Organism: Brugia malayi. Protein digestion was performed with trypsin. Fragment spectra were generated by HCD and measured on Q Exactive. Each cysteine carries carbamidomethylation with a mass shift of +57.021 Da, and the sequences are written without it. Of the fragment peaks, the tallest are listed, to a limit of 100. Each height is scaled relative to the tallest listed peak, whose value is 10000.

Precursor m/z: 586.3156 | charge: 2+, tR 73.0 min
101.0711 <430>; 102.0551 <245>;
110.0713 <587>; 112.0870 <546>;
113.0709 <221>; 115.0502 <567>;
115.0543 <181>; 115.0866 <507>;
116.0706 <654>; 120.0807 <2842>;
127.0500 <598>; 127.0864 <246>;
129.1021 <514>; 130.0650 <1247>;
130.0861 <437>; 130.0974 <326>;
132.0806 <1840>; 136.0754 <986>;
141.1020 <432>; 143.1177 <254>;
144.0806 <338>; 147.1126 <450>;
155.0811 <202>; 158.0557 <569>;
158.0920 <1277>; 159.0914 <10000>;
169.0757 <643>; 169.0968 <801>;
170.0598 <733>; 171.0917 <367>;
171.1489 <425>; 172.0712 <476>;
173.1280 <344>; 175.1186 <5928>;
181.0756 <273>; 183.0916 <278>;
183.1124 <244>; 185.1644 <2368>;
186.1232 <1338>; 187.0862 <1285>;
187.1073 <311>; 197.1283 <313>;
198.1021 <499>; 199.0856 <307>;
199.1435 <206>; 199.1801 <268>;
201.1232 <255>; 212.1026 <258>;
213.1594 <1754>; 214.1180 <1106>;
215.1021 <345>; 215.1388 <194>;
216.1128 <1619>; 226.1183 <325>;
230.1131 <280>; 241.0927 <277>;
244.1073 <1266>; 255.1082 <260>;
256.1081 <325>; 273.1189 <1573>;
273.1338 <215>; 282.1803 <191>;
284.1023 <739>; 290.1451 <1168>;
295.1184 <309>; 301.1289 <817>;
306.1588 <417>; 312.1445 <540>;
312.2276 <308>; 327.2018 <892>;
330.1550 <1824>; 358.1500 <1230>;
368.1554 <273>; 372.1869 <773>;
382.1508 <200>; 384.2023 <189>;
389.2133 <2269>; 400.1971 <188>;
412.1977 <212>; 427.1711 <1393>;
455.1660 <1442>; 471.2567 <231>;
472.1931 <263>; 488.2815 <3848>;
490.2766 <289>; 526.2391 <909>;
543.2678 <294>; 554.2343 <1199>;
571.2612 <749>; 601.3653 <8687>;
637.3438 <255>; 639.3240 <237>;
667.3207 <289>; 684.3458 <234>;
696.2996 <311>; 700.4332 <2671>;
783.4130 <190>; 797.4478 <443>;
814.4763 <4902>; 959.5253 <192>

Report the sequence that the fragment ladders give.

Charge 2+ and m/z 586.3156 put the neutral mass of the precursor at 1170.617 Da.

The y series goes from the C-terminus, and its starting value is water plus a proton (19.018):
y1 175.1186: +156.1008 = R
y2 290.1451: +115.0265 = D
y3 389.2133: +99.0682 = V
y4 488.2815: +99.0682 = V
y5 601.3653: +113.0838 = L/I
y6 700.4332: +99.0679 = V
y7 814.4763: +114.0431 = N
Final y -> MH+: 357.15 = a stretch of undetermined residues

Reading from the N-terminal end, the b series starts at a proton (1.007):
b ion 115.0502: +114.0429 = maybe N, or G + G
b ion 172.0712: +57.0210 = G
b ion 358.1500: +186.0788 = W
b ion 472.1931: +114.0431 = N
b ion 571.2612: +99.0681 = V
b ion 684.3458: +113.0846 = L/I
b ion 783.4130: +99.0672 = V
What is left from the last b ion to MH+ less water: 370.20 = a stretch of undetermined residues

Partial sequence: <114.0429>GWNVLVVDR. Leu and Ile weigh the same, so both are written L.

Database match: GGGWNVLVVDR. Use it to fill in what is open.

GG accounts for the 114.0429 gap (calc. 114.043).
Whole peptide: calculated 1170.615 Da, measured 1170.617.

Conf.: 0.99
Annotated peaks: y1 (175.1186), y2 (290.1451), y3 (389.2133), y4 (488.2815), y5 (601.3653), y6 (700.4332), y7 (814.4763), b2 (115.0502), b3 (172.0712), b4 (358.1500), b5 (472.1931), b6 (571.2612), b7 (684.3458), b8 (783.4130), y1-NH3 (158.0920), y2-NH3 (273.1189), y3-NH3 (372.1869), y4-NH3 (471.2567), y7-NH3 (797.4478), b5-NH3 (455.1660), b6-NH3 (554.2343), b7-NH3 (667.3207), a4 (330.1550), a6 (543.2678), internal-VV-CO (171.1489), internal-VL-CO (185.1644), internal-NV-CO (186.1232), internal-VD-CO (187.1073), internal-VV (199.1435), internal-VL (213.1594), internal-NV (214.1180), internal-VD (215.1021), internal-GW-CO (216.1128), internal-GW (244.1073), internal-WN-CO (273.1338), internal-WN (301.1289), internal-VLV (312.2276), internal-NVL (327.2018), internal-WNV (400.1971), immonium R-NH3 (112.0870), immonium W (159.0914)